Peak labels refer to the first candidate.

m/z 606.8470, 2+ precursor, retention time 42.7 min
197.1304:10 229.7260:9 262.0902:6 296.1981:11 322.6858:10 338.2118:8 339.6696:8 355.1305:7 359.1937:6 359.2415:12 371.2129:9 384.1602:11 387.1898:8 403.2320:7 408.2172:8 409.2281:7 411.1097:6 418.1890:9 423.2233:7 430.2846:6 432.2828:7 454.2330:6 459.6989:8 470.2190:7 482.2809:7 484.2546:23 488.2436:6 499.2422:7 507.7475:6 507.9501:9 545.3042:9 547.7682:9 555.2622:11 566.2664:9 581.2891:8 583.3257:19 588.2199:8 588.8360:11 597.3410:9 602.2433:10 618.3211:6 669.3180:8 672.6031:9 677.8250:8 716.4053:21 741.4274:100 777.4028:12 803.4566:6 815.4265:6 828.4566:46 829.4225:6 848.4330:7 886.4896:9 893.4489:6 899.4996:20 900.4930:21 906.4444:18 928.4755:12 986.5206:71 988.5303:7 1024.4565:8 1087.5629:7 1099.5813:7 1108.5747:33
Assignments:
y3+: 359.2415
y4+: 430.2846
y5+: 545.3042
y6++: 322.6858
y7+: 741.4274
y7++: 371.2129
y8+: 828.4566
y9+: 899.4996
y10+: 986.5206
b3-H2O+: 296.1981
internal LSAS: 359.1937
internal PVDAA: 454.2330
Candidate sequences:
#1 LLSASPVDAAIR (99%)
Formula: C53H93N15O17
Theoretical neutral mass: 1211.6874 Da
Mass error: -6.5 ppm
Intensity explained: 38%
Cleavages seen: 8 of 11
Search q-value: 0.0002
Protein match: Aladin (AAAS, Q9NRG9)
Residues: 259-270
Organism: Homo sapiens
Precursor neutral mass: 1211.679 Da

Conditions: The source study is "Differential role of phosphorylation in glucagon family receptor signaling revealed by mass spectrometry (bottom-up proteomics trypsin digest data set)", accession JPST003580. The analysed material came from Homo sapiens. The study asks which C-terminal tail residues of glucagon-family class B1 GPCRs (GCGR, GIPR, GLP-1R) become phosphorylated after agonist stimulation. In this bottom-up dataset, HEK293-derived cells transiently expressing FLAG-tagged GCGR or GIPR were stimulated for 10 min with 1 µM native peptide agonist or DMSO vehicle. In a further GCGR experiment, cells were treated with a biotinylated agonist or antagonist and the receptor was enriched on streptavidin. Receptors were immunoprecipitated or enriched and digested with trypsin for phosphopeptide quantification. Sample conditions: strain: FreeStyle 293-F; material: cells; treatment: GIP (1-42); dose: 1 µM; time: 10 min. Proteolysis was carried out with trypsin.